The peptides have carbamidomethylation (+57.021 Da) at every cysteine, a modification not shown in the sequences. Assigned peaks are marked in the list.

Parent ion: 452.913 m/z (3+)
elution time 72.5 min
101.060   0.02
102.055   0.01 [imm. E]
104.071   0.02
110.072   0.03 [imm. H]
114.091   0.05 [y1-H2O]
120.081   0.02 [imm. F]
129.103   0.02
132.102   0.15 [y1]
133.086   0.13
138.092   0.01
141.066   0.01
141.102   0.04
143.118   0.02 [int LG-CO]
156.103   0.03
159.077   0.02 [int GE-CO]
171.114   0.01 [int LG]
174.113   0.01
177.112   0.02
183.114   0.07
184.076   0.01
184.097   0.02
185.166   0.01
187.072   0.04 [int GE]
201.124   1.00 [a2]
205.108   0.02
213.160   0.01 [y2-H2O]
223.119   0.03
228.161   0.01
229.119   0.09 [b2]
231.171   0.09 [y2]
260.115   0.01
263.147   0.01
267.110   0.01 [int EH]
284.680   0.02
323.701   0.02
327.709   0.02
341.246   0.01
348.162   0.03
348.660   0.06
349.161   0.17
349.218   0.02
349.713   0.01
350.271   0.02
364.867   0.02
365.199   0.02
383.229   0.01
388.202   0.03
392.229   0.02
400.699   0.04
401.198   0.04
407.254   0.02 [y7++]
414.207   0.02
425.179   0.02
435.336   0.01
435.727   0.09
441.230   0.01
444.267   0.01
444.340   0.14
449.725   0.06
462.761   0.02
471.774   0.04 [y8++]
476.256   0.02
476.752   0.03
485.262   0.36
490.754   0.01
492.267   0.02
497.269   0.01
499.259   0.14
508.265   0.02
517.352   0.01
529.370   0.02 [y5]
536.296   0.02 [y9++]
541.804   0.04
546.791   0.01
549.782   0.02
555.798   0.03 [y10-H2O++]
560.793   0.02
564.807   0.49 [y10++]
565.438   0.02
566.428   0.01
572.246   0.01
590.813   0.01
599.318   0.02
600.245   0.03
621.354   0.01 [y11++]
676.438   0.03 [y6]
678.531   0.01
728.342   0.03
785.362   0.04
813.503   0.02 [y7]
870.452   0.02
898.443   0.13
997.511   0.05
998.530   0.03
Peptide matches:
#1 DLGEEHFKGLVL - 0.99
Mods: none | Molecular formula: C62H97N15O19 | Intensity explained: 47% | Cleavages seen: 9 of 11 | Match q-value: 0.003 | Observed mass: 1355.717 Da

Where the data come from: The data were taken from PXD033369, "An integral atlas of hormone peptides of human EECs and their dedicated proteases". The sample was prepared from Homo sapiens. Human ileum-derived organoids with doxycycline-inducible NEUROG3 were differentiated into enteroendocrine cells to study prohormone processing. CRISPR-Cas9 knockouts of hormone-processing proteases (PCSK1, PCSK2, PCSK1/PCSK2, CPE, CPB1 and others) were compared with parental and wild-type sibling clones by peptidomics of intracellular lysates and stimulated secretomes, in technical triplicates. The sample: genotype: wild type. Undigested sample; no protease applied. Instrument for these spectra: Orbitrap Exploris 480.